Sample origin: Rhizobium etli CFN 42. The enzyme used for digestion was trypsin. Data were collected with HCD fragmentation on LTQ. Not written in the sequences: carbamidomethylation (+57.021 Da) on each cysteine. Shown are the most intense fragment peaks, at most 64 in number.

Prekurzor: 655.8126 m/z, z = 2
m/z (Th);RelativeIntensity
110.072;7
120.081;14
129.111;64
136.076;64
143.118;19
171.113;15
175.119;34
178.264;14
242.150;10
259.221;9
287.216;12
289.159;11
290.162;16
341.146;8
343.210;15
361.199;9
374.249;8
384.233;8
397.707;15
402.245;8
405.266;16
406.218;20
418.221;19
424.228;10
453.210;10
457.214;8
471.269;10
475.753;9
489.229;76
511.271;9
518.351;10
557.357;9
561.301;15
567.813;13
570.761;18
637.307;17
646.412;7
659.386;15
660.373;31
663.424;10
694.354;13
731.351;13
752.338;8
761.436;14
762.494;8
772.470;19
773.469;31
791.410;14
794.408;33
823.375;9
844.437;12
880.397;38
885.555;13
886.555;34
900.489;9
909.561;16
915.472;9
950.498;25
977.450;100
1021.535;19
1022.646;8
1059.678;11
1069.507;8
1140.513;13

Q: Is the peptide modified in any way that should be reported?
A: No, none.

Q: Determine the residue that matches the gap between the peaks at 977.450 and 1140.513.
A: The gap comes to 163.063. The residue that fits is tyrosine (Y), residue mass 163.063.

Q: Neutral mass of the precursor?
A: By the relation M = (m/z − 1.00728) × 2, M is 1309.611 Da.

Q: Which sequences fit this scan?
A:
1. AVYPGADWFER, probability 0.99

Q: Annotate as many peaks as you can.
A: y1 175.119 | y4 637.307 | y5 752.338 | y6 823.375 | y7 880.397 | y8 977.450 | y8++ 489.229 | y9 1140.513 | y9++ 570.761 | b2 171.113 | a2 143.118 | internal-PGAD 341.146 | imm(F) 120.081 | imm(Y) 136.076

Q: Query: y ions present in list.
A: y1, y4, y5, y6, y7, y8 and y9.

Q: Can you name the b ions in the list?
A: b2.